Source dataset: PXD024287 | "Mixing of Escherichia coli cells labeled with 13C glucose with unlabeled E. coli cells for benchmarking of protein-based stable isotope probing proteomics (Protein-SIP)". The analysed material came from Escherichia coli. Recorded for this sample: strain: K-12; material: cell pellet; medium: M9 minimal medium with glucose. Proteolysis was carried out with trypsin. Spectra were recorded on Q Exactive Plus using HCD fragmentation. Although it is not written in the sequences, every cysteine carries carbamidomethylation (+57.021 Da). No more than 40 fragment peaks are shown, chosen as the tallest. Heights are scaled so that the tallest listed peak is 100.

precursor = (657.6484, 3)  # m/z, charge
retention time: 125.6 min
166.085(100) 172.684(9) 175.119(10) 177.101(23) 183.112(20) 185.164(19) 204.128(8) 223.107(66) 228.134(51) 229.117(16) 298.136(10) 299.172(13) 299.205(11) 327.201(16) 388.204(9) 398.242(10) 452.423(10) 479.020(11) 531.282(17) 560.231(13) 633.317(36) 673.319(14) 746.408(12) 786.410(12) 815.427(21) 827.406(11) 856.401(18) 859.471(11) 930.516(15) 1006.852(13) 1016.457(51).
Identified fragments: y1+ +F (166.085); y2+ +G (223.107); y5+ +D(na)SL (560.231); y6+ +L (673.319); y7+ +L (786.410); y9+ +DD (1016.457); b3+ +AGV (228.134); b4+ +V (327.201); b5+ +A (398.242); b9+ (856.401); a4+ (299.205); internal-DL (229.117)
Best match: AGVVASQDQVDDLLDSLGF and a sodium ion in place of a proton (+21.982 Da), position not fixed by the fragments
ID confidence: 90%
Organism: Escherichia coli
Measured neutral mass: 1969.923 Da